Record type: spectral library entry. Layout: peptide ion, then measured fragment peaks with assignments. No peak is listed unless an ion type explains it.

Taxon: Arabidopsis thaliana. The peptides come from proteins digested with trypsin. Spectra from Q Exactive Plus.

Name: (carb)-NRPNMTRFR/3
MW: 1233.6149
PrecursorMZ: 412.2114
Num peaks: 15
158.055 5 b1
175.118 32 y1
297.128 5 b2-NH3
314.156 19 b2
322.186 9 y2
355.690 7 y5++
406.535 26 prec-NH3+++
457.222 10 b7++
461.239 100 y7++
525.252 28 b4
530.777 8 y8-NH3++
531.277 9 y8-NH3++ 13C
562.309 31 y4-NH3
579.330 33 y4
693.347 8 y5-NH3
ID confidence: 0.85

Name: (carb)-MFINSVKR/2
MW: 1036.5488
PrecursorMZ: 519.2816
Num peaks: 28
120.081 32 imm F
147.059 30 a1
175.054 81 b1
175.119 30 y1
233.164 18 FI-CO internal
245.160 2 y4++
261.159 2 FI internal
286.187 4 y2-NH3
293.668 1 y5-NH3++
294.127 2 a2
302.183 5 y5++
303.213 5 y2
322.122 38 b2
358.724 15 y6++
402.281 7 y3
423.748 1 y7-NH3++
432.259 19 y7++
435.205 2 b3
472.290 1 y4-NH3
489.315 33 y4
510.770 5 prec-NH3++
585.345 2 y5-H2O
586.330 16 y5-NH3
603.356 100 y5
699.414 11 y6-NH3
716.440 73 y6
846.487 5 y7-NH3
863.509 54 y7
ID confidence: 0.90

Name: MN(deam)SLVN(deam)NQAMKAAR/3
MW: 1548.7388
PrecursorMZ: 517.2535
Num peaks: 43
173.129 14 SL-CO internal
175.071 9 N(deam)S-CO internal
175.119 13 y1
185.055 2 N(deam)S-H2O internal
185.165 16 LV-CO internal
201.124 15 SL internal
203.066 12 N(deam)S internal
213.160 3 LV internal
230.049 2 b2-NH3
230.078 6 N(deam)N internal
243.110 3 NQ internal
246.156 10 y2
247.074 14 b2
298.139 36 N(deam)SL-H2O internal
316.097 7 b3-H2O
316.150 26 N(deam)SL internal
317.193 21 y3
329.145 4 VN(deam)N internal
334.106 4 b3
358.134 4 N(deam)NQ internal
379.706 9 y7-NH3++
388.217 7 y7++
415.217 3 N(deam)SLV internal
429.175 4 b4-H2O
436.724 4 y8-NH3++
445.237 30 y8++
445.291 18 y4
494.238 15 y9-NH3++
502.750 88 y9++
543.777 10 y10-NH3++
552.284 61 y10++
576.326 35 y5
608.827 14 y11++
647.365 39 y6
652.344 9 y12++
709.858 11 y13++
758.399 3 y7-NH3
775.421 19 y7
872.444 3 y8-NH3
889.464 22 y8
987.467 16 y9-NH3
1004.492 100 y9
1103.562 20 y10
ID confidence: 0.99